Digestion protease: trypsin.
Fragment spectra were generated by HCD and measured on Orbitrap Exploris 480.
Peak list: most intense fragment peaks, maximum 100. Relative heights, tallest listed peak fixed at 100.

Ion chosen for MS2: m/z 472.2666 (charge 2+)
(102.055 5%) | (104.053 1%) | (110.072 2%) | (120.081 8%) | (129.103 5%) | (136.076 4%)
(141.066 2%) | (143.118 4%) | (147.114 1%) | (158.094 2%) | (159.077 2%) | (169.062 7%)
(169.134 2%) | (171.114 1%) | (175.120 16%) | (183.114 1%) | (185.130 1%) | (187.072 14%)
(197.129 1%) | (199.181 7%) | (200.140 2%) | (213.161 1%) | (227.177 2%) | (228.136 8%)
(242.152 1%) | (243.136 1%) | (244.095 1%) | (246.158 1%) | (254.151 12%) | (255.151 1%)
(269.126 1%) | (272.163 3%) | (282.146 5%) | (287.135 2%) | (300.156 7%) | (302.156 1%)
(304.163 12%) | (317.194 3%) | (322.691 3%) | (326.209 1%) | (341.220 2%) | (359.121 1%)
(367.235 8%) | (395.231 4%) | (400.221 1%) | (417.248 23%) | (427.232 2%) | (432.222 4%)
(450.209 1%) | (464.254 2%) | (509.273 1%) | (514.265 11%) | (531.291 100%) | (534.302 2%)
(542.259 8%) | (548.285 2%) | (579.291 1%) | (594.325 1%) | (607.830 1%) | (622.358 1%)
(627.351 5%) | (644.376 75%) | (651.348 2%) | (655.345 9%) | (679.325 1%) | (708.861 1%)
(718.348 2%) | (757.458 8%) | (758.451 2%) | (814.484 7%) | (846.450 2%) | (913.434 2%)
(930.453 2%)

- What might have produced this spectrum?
  - EGIINIER	0.99

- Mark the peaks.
  - a1, 102.055
- internal-GI-CO, 143.118
- y1-NH3, 158.094
- a2, 159.077
- b2-H2O, 169.062
- internal-GI, 171.114
- y1, 175.120
- b2, 187.072
- internal-II-CO, 199.181
- internal-IN-CO, 200.140
- internal-II, 227.177
- internal-IN, 228.136
- internal-IE, 243.136
- a3, 272.163
- b3-H2O, 282.146
- y2-NH3, 287.135
- b3, 300.156
- y2, 304.163
- y5^2+, 322.691
- internal-IIN, 341.220
- b4-H2O, 395.231
- y3-NH3, 400.221
- y3, 417.248
- b5-H2O, 509.273
- y4-NH3, 514.265
- y4, 531.291
- b6-H2O, 622.358
- y5-NH3, 627.351
- y5, 644.376
- y6, 757.458
- y7, 814.484

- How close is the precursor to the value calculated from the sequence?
  Calc. m/z 472.2640, error +5.5 ppm.

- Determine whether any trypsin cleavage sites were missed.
  None were missed.

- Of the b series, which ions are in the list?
  b2 and b3.